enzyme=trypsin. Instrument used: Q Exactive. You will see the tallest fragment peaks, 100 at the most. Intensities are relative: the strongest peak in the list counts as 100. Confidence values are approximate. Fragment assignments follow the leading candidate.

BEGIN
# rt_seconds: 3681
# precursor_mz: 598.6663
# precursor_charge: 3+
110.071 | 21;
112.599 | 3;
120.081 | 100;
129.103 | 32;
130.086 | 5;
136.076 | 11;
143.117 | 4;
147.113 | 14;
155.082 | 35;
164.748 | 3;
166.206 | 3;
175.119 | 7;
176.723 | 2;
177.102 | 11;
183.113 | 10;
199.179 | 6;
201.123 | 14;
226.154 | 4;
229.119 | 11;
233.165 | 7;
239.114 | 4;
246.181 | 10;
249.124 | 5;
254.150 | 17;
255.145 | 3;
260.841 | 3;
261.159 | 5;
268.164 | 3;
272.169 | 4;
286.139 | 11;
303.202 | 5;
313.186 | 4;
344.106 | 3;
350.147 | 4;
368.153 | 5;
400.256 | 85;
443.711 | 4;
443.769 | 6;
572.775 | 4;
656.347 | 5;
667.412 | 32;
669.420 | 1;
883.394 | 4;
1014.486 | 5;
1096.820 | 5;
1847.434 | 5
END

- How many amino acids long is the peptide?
  Its length is 17 residues.

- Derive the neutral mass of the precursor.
  Neutral mass = 3 × (m/z − 1.00728) = 1792.977 Da.

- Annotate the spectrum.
    147.113 y1+
  246.181 y2+
  303.202 y3+
  400.256 y4+
  667.412 y7+
  229.119 b2+
  286.139 b3+
  1014.486 b9+
  129.103 y1-H2O+
  130.086 y1-NH3+
  201.123 a2+
  155.082 internal-PG
  233.165 internal-LF-CO
  239.114 internal-TH
  249.124 internal-FT
  254.150 internal-PGV
  261.159 internal-LF
  268.164 internal-IPG
  350.147 internal-THE-H2O
  368.153 internal-THE
  110.071 H immonium
  120.081 F immonium

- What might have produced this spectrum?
  IDGLFTHETIPGIPGVK
Reliability: 99%
Runners-up: none

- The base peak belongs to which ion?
  m/z 120.081, ion F immonium, the immonium ion of phenylalanine.

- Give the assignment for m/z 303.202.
  At m/z 303.202: y3+, corresponding to the last 3 residues (GVK), charge 1+.